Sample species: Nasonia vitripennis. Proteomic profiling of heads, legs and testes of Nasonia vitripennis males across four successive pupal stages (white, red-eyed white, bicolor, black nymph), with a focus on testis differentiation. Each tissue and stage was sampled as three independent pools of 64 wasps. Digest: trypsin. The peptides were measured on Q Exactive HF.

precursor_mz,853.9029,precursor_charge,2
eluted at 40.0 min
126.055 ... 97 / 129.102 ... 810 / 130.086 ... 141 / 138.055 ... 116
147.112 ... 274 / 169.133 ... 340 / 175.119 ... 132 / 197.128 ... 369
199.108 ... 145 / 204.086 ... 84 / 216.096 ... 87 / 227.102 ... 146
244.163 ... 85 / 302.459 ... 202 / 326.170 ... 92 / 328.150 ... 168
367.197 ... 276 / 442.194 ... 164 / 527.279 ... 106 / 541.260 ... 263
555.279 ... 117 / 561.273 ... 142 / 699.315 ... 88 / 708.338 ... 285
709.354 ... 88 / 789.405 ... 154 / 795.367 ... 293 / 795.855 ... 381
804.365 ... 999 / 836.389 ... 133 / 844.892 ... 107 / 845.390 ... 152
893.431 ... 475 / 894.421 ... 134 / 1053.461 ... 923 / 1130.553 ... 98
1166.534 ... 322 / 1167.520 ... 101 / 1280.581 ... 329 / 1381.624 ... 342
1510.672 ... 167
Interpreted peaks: 129.10 is y1-18; 130.09 is y1-17; 147.11 is y1; 169.13 is a2; 197.13 is b2; 199.11 is internal PE-28; 216.10 is internal TN; 227.10 is internal PE; 326.17 is b3; 328.15 is internal PET; 367.20 is y3; 442.19 is internal PETN; 541.26 is b5; 555.28 is internal PETNI; 561.27 is y5; 699.32 is b13^2; 708.34 is y6; 795.37 is y14-18^2; 795.86 is y14-17^2; 804.37 is y14^2; 844.89 is precursor-18^2; 845.39 is precursor-17^2; 893.43 is y8; 1053.46 is y9; 1166.53 is y10; 1280.58 is y11; 1381.62 is y12; 1510.67 is y13
Leading candidate: VPETNIC[Carbamidomethyl]GQFGHGYK (confidence 99%)
PTMs: carbamidomethylation on C7
Calculated mass: 1705.7882 Da
Explained intensity: 85%
Backbone bonds with an ion: 12 of 14
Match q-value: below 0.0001
Protein's organism: Nasonia vitripennis
Order not shown by the fragments: G8-Q9, G11-H12